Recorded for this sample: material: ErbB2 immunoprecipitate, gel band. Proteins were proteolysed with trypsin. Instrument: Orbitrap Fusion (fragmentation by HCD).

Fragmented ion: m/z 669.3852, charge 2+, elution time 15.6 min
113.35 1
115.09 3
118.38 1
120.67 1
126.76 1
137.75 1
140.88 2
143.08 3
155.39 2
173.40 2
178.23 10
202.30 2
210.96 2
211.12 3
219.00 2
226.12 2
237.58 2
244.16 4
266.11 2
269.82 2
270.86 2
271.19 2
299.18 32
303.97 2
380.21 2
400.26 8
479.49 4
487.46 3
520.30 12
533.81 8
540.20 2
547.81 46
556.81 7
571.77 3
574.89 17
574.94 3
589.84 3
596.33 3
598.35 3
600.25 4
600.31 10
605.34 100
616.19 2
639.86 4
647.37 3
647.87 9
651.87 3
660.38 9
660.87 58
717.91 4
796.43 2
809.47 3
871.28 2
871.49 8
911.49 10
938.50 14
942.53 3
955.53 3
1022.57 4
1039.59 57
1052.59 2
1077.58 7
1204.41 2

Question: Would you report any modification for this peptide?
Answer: No, none.

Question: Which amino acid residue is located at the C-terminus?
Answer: That is lysine (K).

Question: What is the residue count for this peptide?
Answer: Length: 13 residues.

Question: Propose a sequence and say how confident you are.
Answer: AARPAGATLERPK (prob. 0.99)

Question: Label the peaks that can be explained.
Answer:
115.09  a2
143.08  b2
226.12  int. PAG
244.16  y2
271.19  a3
299.18  b3
400.26  y3
520.30  y10++
547.81  b11++
589.84  y11-NH3++
596.33  b12++
598.35  y11++
660.38  prec-H2O++
660.87  prec-NH3++
809.47  b9
871.49  y8
938.50  b10
942.53  y9
1022.57  y10-NH3
1039.59  y10
1077.58  b11-NH3